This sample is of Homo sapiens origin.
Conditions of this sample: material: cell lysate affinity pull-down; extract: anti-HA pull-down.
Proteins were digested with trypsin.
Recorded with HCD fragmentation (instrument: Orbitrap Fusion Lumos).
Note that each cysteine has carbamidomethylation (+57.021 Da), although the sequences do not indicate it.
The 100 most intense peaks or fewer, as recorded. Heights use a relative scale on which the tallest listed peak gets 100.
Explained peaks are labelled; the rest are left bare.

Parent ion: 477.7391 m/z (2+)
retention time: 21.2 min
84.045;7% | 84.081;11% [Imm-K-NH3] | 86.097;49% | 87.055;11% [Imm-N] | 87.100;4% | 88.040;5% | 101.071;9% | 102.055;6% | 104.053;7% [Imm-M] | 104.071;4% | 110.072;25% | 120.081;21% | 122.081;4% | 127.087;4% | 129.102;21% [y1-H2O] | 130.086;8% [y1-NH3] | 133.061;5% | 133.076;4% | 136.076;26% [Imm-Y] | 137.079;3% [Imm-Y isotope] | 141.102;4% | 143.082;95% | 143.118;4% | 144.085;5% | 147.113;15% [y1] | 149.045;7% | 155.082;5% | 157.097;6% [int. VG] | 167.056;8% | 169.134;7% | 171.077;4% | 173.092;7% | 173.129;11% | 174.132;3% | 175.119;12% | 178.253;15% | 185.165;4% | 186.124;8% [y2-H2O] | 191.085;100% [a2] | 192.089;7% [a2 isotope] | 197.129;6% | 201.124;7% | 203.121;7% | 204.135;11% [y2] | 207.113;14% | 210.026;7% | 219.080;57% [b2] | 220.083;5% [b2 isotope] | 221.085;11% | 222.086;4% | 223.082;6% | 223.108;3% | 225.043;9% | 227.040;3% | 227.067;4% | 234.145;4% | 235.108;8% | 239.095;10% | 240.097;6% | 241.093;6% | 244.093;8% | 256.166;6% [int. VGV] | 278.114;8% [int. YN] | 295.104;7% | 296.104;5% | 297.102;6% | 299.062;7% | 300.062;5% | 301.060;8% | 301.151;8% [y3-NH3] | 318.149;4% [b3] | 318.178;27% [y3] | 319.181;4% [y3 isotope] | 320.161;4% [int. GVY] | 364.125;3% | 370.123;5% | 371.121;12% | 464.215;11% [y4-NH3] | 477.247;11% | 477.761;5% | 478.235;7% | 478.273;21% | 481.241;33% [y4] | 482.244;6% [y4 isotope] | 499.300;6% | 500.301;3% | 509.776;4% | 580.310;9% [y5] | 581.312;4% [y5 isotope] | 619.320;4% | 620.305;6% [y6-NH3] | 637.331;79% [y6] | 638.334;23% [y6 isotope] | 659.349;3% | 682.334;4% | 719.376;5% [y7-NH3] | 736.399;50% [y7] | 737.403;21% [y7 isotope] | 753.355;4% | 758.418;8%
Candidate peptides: {"SMVGVYNGK": "99%"}
PTMs: none
Backbone bonds with an ion: 7 of 8
Cleavage: one end was not made by the enzyme